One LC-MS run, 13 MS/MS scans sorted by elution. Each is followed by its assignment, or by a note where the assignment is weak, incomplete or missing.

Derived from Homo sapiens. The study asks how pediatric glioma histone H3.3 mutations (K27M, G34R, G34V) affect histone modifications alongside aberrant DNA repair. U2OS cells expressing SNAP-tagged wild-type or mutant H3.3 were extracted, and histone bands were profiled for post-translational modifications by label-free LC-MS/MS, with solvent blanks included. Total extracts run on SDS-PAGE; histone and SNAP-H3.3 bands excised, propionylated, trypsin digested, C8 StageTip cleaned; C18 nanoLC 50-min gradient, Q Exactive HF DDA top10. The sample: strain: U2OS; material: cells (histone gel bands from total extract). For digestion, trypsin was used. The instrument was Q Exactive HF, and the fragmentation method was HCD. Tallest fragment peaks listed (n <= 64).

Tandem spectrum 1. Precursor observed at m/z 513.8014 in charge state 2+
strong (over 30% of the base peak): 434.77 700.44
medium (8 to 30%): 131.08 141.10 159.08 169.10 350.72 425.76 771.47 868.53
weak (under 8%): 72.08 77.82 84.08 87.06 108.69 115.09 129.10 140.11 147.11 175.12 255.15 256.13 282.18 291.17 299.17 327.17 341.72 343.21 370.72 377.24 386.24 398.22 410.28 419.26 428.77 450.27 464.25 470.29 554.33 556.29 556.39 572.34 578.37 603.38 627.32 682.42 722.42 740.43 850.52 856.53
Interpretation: SAPAPK(+56.03)KGSK, probability 85%; other, probability 15%
Precursor error: +1.3 ppm
Bonds covered: 8 of 9
Fragment annotation:
84.08 imm. K-NH3
129.10 y1-H2O
131.08 a2
141.10 AP-CO internal
147.11 y1
159.08 b2
169.10 AP internal
256.13 b3
282.18 PK(+56.03) internal
291.17 y3
299.17 a4
327.17 b4
341.72 y6-H2O 2+
350.72 y6 2+
377.24 y7-H2O 2+
386.24 y7 2+
410.28 PK(+56.03)K internal
419.26 y4
425.76 y8-H2O 2+
434.77 y8 2+
450.27 PAPK(+56.03) internal
470.29 y9 2+
554.33 PK(+56.03)KGS internal
578.37 PAPK(+56.03)K internal
603.38 y5
682.42 y6-H2O
700.44 y6
771.47 y7
850.52 y8-H2O
868.53 y8

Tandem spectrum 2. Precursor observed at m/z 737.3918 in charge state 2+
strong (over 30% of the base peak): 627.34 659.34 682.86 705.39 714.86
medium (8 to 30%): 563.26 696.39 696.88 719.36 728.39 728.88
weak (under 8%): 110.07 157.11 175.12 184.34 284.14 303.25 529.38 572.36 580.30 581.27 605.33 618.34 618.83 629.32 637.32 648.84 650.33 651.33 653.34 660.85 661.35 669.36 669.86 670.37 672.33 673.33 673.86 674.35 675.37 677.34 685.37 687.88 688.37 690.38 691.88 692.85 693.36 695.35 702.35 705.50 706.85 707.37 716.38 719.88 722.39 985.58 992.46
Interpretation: none found

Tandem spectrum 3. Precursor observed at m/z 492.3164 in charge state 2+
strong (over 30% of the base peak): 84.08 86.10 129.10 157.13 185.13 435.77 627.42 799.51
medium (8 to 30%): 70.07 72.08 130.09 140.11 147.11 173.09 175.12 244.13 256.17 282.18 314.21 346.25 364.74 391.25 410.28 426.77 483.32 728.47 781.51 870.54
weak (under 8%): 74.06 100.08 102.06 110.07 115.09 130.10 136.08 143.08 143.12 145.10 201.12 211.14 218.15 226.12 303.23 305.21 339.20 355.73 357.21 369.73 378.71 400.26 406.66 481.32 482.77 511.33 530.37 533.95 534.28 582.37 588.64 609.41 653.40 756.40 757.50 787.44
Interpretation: LAATPK(+56.03)KAK, probability 85%; other, probability 15%
Precursor error: +0.7 ppm
Bonds covered: 8 of 8
Protein's organism: Homo sapiens
Fragment annotation:
70.07 imm. P
74.06 imm. T
84.08 imm. K-NH3
86.10 imm. L/I
115.09 AA-CO internal
129.10 y1-H2O
130.09 y1-NH3
143.08 AA internal
145.10 AT-CO internal
147.11 y1
157.13 a2
173.09 AT internal
185.13 b2
201.12 y2-NH3
218.15 y2
226.12 AAT-H2O internal
244.13 AAT internal
256.17 b3
282.18 PK(+56.03) internal
314.21 y5 2+
339.20 b4-H2O
346.25 y3
355.73 y6-H2O 2+
357.21 b4
364.74 y6 2+
391.25 y7-H2O 2+
400.26 y7 2+
410.28 PK(+56.03)K internal
426.77 y8-H2O 2+
435.77 y8 2+
481.32 PK(+56.03)KA internal
511.33 TPK(+56.03)K internal
530.37 y4
627.42 y5
728.47 y6
799.51 y7
870.54 y8

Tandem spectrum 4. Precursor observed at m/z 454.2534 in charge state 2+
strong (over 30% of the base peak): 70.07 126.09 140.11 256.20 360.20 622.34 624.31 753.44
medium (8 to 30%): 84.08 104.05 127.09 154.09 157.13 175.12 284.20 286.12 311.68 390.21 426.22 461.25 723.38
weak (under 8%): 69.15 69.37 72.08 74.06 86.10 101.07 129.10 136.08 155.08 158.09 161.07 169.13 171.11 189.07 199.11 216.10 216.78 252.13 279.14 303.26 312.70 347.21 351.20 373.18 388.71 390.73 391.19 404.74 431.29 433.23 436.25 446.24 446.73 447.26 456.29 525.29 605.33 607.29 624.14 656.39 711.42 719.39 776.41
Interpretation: K(+56.03)VYASQR, probability 90%
Precursor error: -0.1 ppm
Bonds covered: 6 of 6
Protein's organism: Homo sapiens
Fragment annotation:
72.08 imm. V
101.07 imm. Q
136.08 imm. Y
157.13 a1
158.09 y1-NH3
175.12 y1
256.20 a2
284.20 b2
373.18 y3-NH3
390.21 y3
447.26 b3
461.25 y4
605.33 b5
607.29 y5-NH3
624.31 y5
723.38 y6

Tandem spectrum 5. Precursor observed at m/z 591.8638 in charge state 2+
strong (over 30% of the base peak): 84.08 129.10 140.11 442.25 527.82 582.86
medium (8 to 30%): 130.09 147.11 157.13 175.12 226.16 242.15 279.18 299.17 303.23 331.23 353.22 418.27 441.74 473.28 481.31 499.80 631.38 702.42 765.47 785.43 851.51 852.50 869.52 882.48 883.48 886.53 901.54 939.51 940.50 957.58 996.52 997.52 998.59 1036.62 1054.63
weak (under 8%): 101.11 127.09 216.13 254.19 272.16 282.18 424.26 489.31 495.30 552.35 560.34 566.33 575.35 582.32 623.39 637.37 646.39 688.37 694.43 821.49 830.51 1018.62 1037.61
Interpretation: KPAK(+56.03)AAAASK(+56.03)K, probability 85%; other, probability 15%
Precursor error: -0.1 ppm
Bonds covered: 10 of 10
Protein's organism: Homo sapiens
Fragment annotation:
84.08 imm. K-NH3
101.11 a1
129.10 y1-H2O
130.09 y1-NH3
147.11 y1
226.16 b2
272.16 y5-NH3 2+
279.18 b3-H2O
331.23 y2
353.22 PAK(+56.03) internal
418.27 y3
424.26 PAK(+56.03)A internal
481.31 b4
489.31 y4
495.30 PAK(+56.03)AA internal
527.82 y10 2+
552.35 b5
560.34 y5
566.33 PAK(+56.03)AAA internal
582.86 p-H2O 2+
623.39 b6
631.38 y6
694.43 b7
702.42 y7
765.47 b8
852.50 b9
869.52 y8-NH3
886.53 y8
957.58 y9
1018.62 b10-H2O
1036.62 b10
1037.61 y10-NH3
1054.63 y10

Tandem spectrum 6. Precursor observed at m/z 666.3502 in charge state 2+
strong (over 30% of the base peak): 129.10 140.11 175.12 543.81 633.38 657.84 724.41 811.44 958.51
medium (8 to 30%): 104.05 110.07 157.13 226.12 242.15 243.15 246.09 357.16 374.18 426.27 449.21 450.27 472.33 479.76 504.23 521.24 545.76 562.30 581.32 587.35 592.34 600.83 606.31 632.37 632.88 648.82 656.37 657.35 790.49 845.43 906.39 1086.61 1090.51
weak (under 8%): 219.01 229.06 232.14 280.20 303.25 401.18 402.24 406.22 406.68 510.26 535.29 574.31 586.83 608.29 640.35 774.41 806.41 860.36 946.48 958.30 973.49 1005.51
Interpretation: MNKFSHDLK(+56.03)R, probability 90%
Precursor error: +3.2 ppm
Bonds covered: 8 of 9
Protein's organism: Homo sapiens
Fragment annotation:
104.05 imm. M
110.07 imm. H
175.12 y1
229.06 b2-NH3
243.15 NK internal
246.09 b2
357.16 b3-NH3
374.18 b3
406.22 y6 2+
472.33 y3
479.76 y7 2+
504.23 b4-NH3
535.29 y8-NH3 2+
543.81 y8 2+
587.35 y4
600.83 y9 2+
608.29 b5
657.84 p-NH3 2+
724.41 y5
811.44 y6
958.51 y7
1086.61 y8

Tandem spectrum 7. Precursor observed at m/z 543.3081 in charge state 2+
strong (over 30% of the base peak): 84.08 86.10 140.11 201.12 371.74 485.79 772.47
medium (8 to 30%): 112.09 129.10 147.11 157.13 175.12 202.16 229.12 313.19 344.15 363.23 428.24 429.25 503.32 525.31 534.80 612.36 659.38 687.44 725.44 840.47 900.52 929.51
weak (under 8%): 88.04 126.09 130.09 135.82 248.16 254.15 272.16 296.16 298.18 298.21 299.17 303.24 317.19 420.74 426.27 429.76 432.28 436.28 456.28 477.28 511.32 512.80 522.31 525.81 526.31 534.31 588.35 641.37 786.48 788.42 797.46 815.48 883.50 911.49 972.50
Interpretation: DIDLK(+56.03)NRR, probability 90%
Precursor error: +2.5 ppm
Bonds covered: 4 of 7
Protein's organism: Homo sapiens
Fragment annotation:
86.10 imm. L/I
88.04 a1
112.09 imm. R-NH3
175.12 y1
201.12 a2
229.12 b2
298.21 LK(+56.03) internal
299.17 K(+56.03)N internal
344.15 b3
363.23 y5-NH3 2+
371.74 y5 2+
420.74 y6-NH3 2+
428.24 y3-NH3
429.25 y6 2+
477.28 y7-NH3 2+
485.79 y7 2+
534.80 p-NH3 2+
612.36 y4-NH3
725.44 y5-NH3
840.47 y6-NH3
883.50 a7
911.49 b7

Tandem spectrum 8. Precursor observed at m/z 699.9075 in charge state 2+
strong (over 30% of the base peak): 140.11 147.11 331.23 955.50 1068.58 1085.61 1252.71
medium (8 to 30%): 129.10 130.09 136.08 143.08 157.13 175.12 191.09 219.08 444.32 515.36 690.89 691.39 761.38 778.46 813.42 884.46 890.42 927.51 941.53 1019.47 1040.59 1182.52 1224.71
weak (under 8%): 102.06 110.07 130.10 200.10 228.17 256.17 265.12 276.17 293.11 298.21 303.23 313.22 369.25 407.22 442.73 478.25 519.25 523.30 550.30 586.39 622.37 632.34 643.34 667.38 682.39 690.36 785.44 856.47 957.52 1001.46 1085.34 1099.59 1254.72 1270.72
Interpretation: AQSREQLAALK(+56.03)K, probability 90%
Precursor error: +1.0 ppm
Bonds covered: 6 of 11
Protein's organism: Homo sapiens
Fragment annotation:
102.06 imm. E
129.10 y1-H2O
130.09 y1-NH3
143.08 AA internal
147.11 y1
200.10 b2
256.17 LAA internal
298.21 LK(+56.03) internal
313.22 y2-H2O
331.23 y2
369.25 ALK(+56.03) internal
407.22 b7 2+
442.73 b8 2+
444.32 y3
478.25 b9 2+
515.36 y4
586.39 y5
691.39 p-NH3 2+
813.42 b7
856.47 a8
884.46 b8
927.51 a9
955.50 b9
1040.59 a10
1068.58 b10
1224.71 a11
1252.71 b11

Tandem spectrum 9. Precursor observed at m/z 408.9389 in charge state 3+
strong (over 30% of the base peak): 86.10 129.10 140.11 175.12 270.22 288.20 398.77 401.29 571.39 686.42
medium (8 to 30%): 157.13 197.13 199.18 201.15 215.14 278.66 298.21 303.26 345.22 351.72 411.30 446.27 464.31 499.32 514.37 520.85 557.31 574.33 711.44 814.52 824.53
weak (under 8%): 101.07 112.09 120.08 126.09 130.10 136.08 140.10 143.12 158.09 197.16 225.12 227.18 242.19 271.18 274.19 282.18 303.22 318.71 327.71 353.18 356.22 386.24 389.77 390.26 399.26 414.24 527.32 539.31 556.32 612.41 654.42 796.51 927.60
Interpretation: K(+56.03)LIKDGLIIR, probability 85%; (+56.03)-KLIKDGLIIR, probability 5%
The doubt is over which residue is modified.
Precursor error: -1.4 ppm
Bonds covered: 9 of 9
Protein's organism: Homo sapiens
Fragment annotation for the first candidate:
86.10 imm. L/I
112.09 imm. R-NH3
157.13 a1
158.09 y1-NH3
175.12 y1
199.18 LI-CO internal
201.15 y3 2+
227.18 LI internal
242.19 IK internal
270.22 a2
271.18 y2-NH3
288.20 y2
298.21 b2
318.71 b5-H2O 2+
327.71 b5 2+
356.22 b6 2+
401.29 y3
411.30 b3
414.24 IKDG internal
464.31 y8 2+
514.37 y4
520.85 y9 2+
571.39 y5
654.42 b5
686.42 y6
711.44 b6
814.52 y7
824.53 b7
927.60 y8

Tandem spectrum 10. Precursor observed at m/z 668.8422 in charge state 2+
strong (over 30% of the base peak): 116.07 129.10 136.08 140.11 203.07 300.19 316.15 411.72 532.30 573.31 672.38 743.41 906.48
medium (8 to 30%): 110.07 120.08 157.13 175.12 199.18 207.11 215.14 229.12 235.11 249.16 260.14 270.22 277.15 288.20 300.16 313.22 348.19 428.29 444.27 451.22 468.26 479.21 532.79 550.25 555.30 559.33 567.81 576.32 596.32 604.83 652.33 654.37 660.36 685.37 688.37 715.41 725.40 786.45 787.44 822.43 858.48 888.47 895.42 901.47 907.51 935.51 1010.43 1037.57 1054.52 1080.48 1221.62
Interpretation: SDLYAVEMKK(+56.03)P, probability 85%; other, probability 15%
Precursor error: -3.4 ppm
Bonds covered: 9 of 10
Protein's organism: Homo sapiens
Fragment annotation:
116.07 y1
136.08 imm. Y
203.07 b2
300.16 AVE internal
300.19 y2
316.15 b3
348.19 LYA internal
428.29 y3
444.27 MKK(+56.03) internal
451.22 a4
479.21 b4
550.25 b5
559.33 y4
567.81 y9 2+
573.31 EMKK(+56.03) internal
688.37 y5
787.44 y6
858.48 y7
1221.62 b10

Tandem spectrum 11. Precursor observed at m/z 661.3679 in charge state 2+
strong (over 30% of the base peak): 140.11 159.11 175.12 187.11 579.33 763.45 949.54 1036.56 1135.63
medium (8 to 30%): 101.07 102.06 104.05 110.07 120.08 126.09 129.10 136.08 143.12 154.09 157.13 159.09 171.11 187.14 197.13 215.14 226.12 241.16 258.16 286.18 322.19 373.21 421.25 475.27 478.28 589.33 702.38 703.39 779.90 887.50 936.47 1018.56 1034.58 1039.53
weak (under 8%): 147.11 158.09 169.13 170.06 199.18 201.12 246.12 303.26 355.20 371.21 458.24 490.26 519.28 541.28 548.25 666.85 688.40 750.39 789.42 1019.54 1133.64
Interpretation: SVVSWK(+56.03)TGVFR, probability 90%
Precursor error: +1.7 ppm
Bonds covered: 9 of 10
Protein's organism: Homo sapiens
Fragment annotation:
120.08 imm. F
158.09 y1-NH3
159.09 imm. W
159.11 a2
175.12 y1
187.11 b2
286.18 b3
322.19 y2
355.20 b4-H2O
371.21 WK(+56.03) internal
373.21 b4
421.25 y3
458.24 SWK(+56.03) internal
475.27 y7 2+
478.28 y4
541.28 b5-H2O
579.33 y5
763.45 y6
949.54 y7
1018.56 y8-H2O
1019.54 y8-NH3
1036.56 y8
1135.63 y9

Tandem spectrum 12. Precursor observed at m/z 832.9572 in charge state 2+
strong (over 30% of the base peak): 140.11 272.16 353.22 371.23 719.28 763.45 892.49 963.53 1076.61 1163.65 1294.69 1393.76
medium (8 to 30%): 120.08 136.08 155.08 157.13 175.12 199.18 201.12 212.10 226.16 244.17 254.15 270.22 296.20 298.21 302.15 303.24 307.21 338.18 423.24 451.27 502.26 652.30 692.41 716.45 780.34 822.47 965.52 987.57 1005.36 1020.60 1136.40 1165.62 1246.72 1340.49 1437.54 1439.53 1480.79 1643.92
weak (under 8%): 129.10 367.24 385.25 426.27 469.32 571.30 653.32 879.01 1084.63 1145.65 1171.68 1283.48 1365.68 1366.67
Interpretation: K(+56.03)SVMSLAEAGK(+56.03)LYR, probability 85%; (+56.03)-KSVMSLAEAGK(+56.03)LYR, probability 5%
The doubt is over which residue is modified.
Precursor error: +1.9 ppm
Bonds covered: 12 of 13
Protein's organism: Homo sapiens
Fragment annotation for the first candidate:
136.08 imm. Y
157.13 a1
175.12 y1
201.12 SL internal
244.17 a2
254.15 b2-H2O
270.22 K(+56.03)L-CO internal
272.16 b2
298.21 K(+56.03)L internal
338.18 y2
353.22 b3-H2O
371.23 b3
426.27 AGK(+56.03)L internal
451.27 y3
692.41 y5
763.45 y6
892.49 y7
963.53 y8
1076.61 y9
1163.65 y10
1294.69 y11
1393.76 y12
1480.79 y13

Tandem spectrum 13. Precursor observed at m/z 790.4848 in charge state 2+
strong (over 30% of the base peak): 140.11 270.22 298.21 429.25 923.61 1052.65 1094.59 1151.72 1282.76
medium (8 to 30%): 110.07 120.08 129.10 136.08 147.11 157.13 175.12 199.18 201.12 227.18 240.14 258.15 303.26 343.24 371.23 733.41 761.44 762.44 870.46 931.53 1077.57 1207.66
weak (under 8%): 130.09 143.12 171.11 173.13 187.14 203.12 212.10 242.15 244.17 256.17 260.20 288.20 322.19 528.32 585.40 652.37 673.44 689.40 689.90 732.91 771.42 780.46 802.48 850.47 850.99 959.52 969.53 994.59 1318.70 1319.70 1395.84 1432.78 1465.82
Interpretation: K(+56.03)LMVEPLQAILIR, probability 90%
Precursor error: +1.2 ppm
Bonds covered: 7 of 12
Protein's organism: Homo sapiens
Fragment annotation:
157.13 a1
175.12 y1
199.18 IL-CO internal
227.18 IL internal
242.15 LQ internal
270.22 a2
288.20 y2
298.21 b2
429.25 b3
528.32 b4
850.47 b7-NH3
923.61 y8
1052.65 y9
1151.72 y10
1282.76 y11
1395.84 y12